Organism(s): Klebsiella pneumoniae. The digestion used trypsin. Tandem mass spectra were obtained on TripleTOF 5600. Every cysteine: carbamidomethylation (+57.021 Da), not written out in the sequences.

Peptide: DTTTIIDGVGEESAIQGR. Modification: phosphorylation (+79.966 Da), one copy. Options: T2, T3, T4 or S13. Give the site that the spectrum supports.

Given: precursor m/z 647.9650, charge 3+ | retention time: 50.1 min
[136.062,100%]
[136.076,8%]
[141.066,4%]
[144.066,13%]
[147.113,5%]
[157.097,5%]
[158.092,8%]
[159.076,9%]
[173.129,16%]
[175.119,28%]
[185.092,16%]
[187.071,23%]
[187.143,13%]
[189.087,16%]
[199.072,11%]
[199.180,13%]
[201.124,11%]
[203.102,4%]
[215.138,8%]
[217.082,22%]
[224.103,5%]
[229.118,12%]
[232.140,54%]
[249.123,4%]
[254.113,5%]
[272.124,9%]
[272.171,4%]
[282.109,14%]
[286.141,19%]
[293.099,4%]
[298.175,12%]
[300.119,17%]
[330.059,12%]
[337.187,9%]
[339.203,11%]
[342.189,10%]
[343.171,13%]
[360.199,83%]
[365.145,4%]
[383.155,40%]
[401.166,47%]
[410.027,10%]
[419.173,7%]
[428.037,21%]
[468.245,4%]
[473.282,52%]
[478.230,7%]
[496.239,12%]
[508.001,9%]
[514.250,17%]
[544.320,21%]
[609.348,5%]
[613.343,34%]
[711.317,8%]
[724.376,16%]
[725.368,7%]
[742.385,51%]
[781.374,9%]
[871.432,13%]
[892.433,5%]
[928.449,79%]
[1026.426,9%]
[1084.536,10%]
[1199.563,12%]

Take b4 at 419.173, y6 at 711.317 and y9 at 1026.426: this evidence fits S13 and not T4. The fragment evidence, b4 at 419.173, y6 at 711.317 and y9 at 1026.426, agrees with S13 but not with T3. It is S13, and not T2, that fits b2 at 217.082, y6 at 711.317 and y9 at 1026.426. The site of modification is S13; the peptide is DTTTIIDGVGEES[+79.9663]AIQGR.

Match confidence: very strong
Ion assignments: y3 360.199; y9-H3PO4 928.449; y2 232.140; y4 473.282; y7-H3PO4 742.385; b4-H2O 401.166; y6-H3PO4 613.343; y1 175.119; internal-GE 187.071; b2 217.082; y5 544.320; internal-IDG 286.141; b3-H2O 300.119; b5-H2O 514.250; a2 189.087; internal-TT-H2O 185.092; internal-TI-CO 187.143; y8-H3PO4 871.432; y3-NH3 343.171; y12-H3PO4 1199.563; internal-ID 229.118; b2-H2O 199.072; internal-ID-CO 201.124; y3-H2O 342.189; y9 1026.426; internal-GE-CO 159.076; internal-DGV 272.124; internal-TI 215.138; y6 711.317; y1-NH3 158.092; b4 419.173; internal-GV 157.097; internal-TT 203.102